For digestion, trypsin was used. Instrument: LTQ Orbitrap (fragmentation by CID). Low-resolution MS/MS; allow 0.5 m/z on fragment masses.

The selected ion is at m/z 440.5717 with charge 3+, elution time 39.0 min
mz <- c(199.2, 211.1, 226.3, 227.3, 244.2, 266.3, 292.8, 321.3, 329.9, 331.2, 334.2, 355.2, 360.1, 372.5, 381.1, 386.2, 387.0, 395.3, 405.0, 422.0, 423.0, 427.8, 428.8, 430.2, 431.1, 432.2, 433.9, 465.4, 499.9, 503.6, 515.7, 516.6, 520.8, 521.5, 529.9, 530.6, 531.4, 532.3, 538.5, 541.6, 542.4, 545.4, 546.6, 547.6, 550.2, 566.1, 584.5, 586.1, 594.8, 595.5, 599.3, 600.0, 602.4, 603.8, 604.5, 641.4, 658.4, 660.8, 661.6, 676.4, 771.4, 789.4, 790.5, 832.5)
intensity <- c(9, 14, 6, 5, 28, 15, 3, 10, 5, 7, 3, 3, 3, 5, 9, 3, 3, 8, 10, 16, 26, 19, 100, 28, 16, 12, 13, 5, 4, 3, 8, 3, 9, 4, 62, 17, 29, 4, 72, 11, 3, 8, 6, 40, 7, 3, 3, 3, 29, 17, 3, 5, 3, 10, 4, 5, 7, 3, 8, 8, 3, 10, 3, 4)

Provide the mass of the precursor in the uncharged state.
The neutral mass is 1318.693 Da, from (m/z − 1.00728) × 3.

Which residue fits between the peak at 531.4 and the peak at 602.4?
For a gap of 71.0, the match is alanine (A), with residue mass 71.0.

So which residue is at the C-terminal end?
Lysine, written K.

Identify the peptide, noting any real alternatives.
IIRYDGATGEPK
How sure: 99%
Close rivals: -

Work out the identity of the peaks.
m/z 199.2: a2
m/z 244.2: y2
m/z 266.3: y5^2+
m/z 321.3: y7-H2O^2+
m/z 395.3: b7^2+
m/z 430.2: y4
m/z 529.9: b10-H2O^2+
m/z 531.4: y5
m/z 532.3: y5 isotope
m/z 538.5: y10-H2O^2+ or b10^2+
m/z 547.6: y10^2+
m/z 594.8: y11-H2O^2+
m/z 602.4: y6
m/z 603.8: y11^2+
m/z 661.6: b5
m/z 789.4: b7
m/z 790.5: b7 isotope

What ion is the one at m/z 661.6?
Peak at m/z 661.6, assigned b5: the first 5 residues (IIRYD), charge 1+.

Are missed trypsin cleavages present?
1 (after R3).

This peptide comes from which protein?
Phytase-like domain-containing protein (A4A59_30130, A0A154IB17, Rhizobium leguminosarum), residues 233 to 244 (shared; other genes: 7).

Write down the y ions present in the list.
y2, y4, y5, y6, y10 and y11.